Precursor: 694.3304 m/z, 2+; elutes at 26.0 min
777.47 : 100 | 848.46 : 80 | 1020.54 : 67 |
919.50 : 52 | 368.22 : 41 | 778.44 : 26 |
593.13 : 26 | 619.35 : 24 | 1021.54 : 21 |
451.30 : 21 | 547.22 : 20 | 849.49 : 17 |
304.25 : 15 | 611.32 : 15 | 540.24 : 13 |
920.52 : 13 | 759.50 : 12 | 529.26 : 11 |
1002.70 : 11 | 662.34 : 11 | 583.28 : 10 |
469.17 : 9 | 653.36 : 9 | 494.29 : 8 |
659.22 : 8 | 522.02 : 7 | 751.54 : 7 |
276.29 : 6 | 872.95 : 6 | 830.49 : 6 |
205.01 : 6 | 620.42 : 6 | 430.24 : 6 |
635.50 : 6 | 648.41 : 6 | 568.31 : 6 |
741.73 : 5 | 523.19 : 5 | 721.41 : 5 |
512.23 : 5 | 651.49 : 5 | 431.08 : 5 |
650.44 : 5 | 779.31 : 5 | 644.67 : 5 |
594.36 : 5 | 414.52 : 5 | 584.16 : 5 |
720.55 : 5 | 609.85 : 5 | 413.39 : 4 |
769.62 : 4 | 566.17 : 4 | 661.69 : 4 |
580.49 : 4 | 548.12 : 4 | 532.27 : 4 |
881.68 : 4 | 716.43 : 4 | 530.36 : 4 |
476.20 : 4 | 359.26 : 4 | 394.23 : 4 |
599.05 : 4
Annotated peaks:
m/z 205.01: b2
m/z 368.22: b3
m/z 451.30: b4-H2O or y10-H2O 2+
m/z 469.17: b4
m/z 512.23: a5
m/z 532.27: y5
m/z 540.24: b5
m/z 583.28: a6
m/z 593.13: b6-H2O
m/z 611.32: b6
m/z 619.35: y6
m/z 620.42: y6 M+1
m/z 720.55: y7
m/z 759.50: y8-H2O
m/z 777.47: y8
m/z 778.44: y8 M+1
m/z 830.49: y9-H2O
m/z 848.46: y9
m/z 849.49: y9 M+1
m/z 919.50: y10
m/z 920.52: y10 M+1
m/z 1020.54: y11
m/z 1021.54: y11 M+1
Best match: M[Oxidation]GYTAAGTSTNGIK
Conf.: near certain
PTMs: oxidation on M1
Chemical formula: C57H94N16O22S
Calculated mass: 1386.6449 Da
Mass error: +0.9 ppm
Share of listed intensity explained: 69%
Bond coverage: 8 of 13
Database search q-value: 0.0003
Precursor neutral mass: 1386.646 Da
Residues whose order the peaks leave open: M1-G2, T10-K14

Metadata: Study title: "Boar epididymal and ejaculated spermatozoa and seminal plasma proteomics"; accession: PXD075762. Organism: Sus scrofa domesticus. Recorded for this sample: strain: Pietrain; material: epididymal spermatozoa; health: mature fertile; fraction: gel band 16; extract: SDS extraction, SDS-PAGE in-gel tryptic digest. The proteins underwent trypsin digestion. The mass spectrometer used was LTQ Orbitrap Velos, with CID as the fragmentation method. Fragment tolerance: 0.5 m/z.